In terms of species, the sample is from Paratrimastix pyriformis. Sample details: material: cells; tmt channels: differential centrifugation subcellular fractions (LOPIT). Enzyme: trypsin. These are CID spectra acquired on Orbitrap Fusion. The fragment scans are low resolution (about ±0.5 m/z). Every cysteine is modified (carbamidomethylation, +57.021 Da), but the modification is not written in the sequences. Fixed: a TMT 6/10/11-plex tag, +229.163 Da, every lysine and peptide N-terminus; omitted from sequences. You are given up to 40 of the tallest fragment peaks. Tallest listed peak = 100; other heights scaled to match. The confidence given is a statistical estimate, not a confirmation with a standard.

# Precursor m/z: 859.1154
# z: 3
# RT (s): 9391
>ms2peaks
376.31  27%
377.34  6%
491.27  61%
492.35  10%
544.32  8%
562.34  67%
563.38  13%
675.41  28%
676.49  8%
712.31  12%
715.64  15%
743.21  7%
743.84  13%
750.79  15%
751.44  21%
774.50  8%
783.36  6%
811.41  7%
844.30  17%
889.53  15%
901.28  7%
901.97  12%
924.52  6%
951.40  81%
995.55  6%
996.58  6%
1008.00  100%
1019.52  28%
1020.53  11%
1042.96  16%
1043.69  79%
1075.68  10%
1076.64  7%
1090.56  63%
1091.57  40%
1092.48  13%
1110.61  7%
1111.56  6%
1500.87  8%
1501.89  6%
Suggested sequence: MACQEGLAPELAWDVLADK
Probability correct: 99%
Also possible: none
Calculated monoisotopic mass: 2574.3228 Da; Matched intensity: 78%; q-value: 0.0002; Protein's organism: Paratrimastix pyriformis; Measured neutral mass: 2574.324 Da
Fragment annotation:
376.31: y1
377.34: y1 iso1
491.27: y2
492.35: y2 iso1
544.32: y3-H2O
562.34: y3
563.38: y3 iso1
675.41: y4
676.49: y4 iso1
715.64: b11++
743.84: y11++
750.79: b12++
774.50: y5
844.30: b13++
889.53: y6
951.40: b15++
1008.00: b16++
1019.52: b7
1020.53: b7 iso1
1042.96: b17++
1075.68: y7
1076.64: y7 iso1
1090.56: b8
1091.57: b8 iso1
1500.87: b12
1501.89: b12 iso1